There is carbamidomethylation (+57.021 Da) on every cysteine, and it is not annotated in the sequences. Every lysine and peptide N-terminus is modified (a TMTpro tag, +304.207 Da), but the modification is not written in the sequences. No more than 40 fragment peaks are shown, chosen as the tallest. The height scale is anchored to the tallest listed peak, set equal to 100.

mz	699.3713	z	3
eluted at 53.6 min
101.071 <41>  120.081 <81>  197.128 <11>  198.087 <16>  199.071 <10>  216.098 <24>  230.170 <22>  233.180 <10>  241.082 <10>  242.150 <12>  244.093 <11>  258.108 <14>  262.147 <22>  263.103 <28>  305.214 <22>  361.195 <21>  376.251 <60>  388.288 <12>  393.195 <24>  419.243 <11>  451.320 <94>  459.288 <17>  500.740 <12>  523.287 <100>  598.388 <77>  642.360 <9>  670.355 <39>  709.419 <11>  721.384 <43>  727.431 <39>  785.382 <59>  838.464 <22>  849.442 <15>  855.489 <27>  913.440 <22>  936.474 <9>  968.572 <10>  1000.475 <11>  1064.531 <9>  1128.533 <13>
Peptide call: AM[+15.9949]FDQSQIQEFK
Confidence in the match: almost certain
PTMs: oxidation on M2
Explained intensity: 86%
Bonds covered: 11 of 11
Specificity: one end was not made by the enzyme
Order taken from the database: none
Peak labels: imm(Q) = 101.071, imm(F) = 120.081, int. QS-18 = 198.087, int. QS = 216.098, int. QI = 242.150, int. DQ = 244.093, int. QE = 258.108, int. FD = 263.103, cleaved tag = 305.214, b1 = 376.251, y4-18^2+ = 419.243, y1 = 451.320, b2-64 = 459.288, b2 = 523.287, y2 = 598.388, a3 = 642.360, b3 = 670.355, y3-18 = 709.419, b4-64 = 721.384, y3 = 727.431, b4 = 785.382, y4-17 = 838.464, b5-64 = 849.442, y4 = 855.489, b5 = 913.440, b6-64 = 936.474, y5 = 968.572, b6 = 1000.475, b7-64 = 1064.531, b7 = 1128.533

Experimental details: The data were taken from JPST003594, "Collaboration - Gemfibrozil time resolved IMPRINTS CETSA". The sample is from Homo sapiens. Proteins were subjected to digestion with trypsin. The spectra come from Q Exactive, and fragmentation was by HCD.